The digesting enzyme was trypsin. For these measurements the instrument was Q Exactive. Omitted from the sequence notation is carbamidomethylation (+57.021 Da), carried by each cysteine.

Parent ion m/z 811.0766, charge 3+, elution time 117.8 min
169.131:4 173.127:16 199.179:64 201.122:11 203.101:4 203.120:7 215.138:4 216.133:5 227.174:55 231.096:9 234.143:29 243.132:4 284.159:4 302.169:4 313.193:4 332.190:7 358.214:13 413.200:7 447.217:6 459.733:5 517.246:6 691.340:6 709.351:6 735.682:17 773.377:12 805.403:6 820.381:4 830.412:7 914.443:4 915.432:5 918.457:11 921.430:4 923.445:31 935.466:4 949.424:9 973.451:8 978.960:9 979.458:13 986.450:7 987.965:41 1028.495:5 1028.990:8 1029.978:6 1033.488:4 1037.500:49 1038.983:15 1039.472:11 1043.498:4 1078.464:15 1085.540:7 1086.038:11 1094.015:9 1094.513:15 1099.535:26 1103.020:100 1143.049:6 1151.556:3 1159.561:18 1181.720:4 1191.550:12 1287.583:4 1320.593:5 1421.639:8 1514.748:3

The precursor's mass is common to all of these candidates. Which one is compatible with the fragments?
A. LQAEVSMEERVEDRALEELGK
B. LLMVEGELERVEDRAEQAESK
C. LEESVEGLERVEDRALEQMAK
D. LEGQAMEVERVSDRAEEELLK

B. Matched b and y fragment ions: 3 for A, 17 for B, 4 for C and 4 for D.

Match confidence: almost certain, 99%
Fragment assignments:
234.143	y2
918.457	y8
459.733	y8^2+
1033.488	y9
517.246	y9^2+
709.351	y12^2+
830.412	y14^2+
923.445	y16^2+
987.965	y17^2+
1037.500	y18^2+
1103.020	y19^2+
735.682	y19^3+
1159.561	y20^2+
773.377	y20^3+
227.174	b2
358.214	b3
935.466	b16^2+
1099.535	b19^2+
1143.049	b20^2+
216.133	y2-H2O
914.443	y16-H2O^2+
978.960	y17-H2O^2+
979.458	y17-NH3^2+
1028.495	y18-H2O^2+
1028.990	y18-NH3^2+
1094.015	y19-H2O^2+
1094.513	y19-NH3^2+
199.179	a2
805.403	precursor-NH3^3+
215.138	int EL-CO
243.132	int EL